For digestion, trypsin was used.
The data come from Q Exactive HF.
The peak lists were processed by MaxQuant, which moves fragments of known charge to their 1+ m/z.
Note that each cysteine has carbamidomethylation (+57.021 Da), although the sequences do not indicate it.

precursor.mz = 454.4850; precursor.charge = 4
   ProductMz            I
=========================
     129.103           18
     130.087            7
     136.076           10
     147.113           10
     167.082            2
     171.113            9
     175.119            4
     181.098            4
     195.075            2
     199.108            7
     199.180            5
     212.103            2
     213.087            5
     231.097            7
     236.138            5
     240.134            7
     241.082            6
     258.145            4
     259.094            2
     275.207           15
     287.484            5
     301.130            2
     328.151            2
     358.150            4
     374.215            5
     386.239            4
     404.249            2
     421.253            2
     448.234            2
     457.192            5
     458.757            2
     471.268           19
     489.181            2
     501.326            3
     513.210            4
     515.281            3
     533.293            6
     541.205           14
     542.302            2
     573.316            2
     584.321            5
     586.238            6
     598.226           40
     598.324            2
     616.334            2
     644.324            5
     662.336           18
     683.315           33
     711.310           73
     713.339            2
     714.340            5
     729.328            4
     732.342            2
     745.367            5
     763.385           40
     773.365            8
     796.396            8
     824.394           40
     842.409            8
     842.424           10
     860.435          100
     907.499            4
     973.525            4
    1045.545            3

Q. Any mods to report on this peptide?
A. No.

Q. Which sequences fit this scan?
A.
1) EEYHGLILPTEEEKK 0.99

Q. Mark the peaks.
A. 860.44 y7, 711.31 b6-18, 763.39 y6, 598.23 b5-18, 824.39 b7-18, 129.10 y1-18, 662.34 y5, 275.21 y2, 541.21 b4-18, 136.08 Y immonium, 147.11 y1, 842.42 y7-18, 171.11 int. GL, 842.41 b7, 130.09 y1-17, 199.11 int. PT, 231.10 a2, 241.08 b2-18, 533.29 y4, 586.24 int. PTEEE, 745.37 y6-18, 644.32 y5-18, 457.19 int. PTEE, 287.48 y7(3+), 358.15 int. YHG, 729.33 b6, 386.24 y3-18, 258.15 y4-18(2+), 181.10 int. PT-18, 973.53 y8, 515.28 y4-18, 301.13 int. YH, 328.15 int. PTE, 259.09 b2, 404.25 y3, 489.18 int. TEEE

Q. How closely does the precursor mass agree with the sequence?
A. The error is +0.6 ppm relative to the theoretical m/z of 454.4847.

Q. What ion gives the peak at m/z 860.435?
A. The identity of the m/z 860.435 peak is y7: the last 7 residues (PTEEEKK), charge 1+.

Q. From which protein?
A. Peptide transporter PTR2 (SMACR_07567, A0A8S8ZVS7), residues 45 to 59.

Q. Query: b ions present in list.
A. b2, b6 and b7.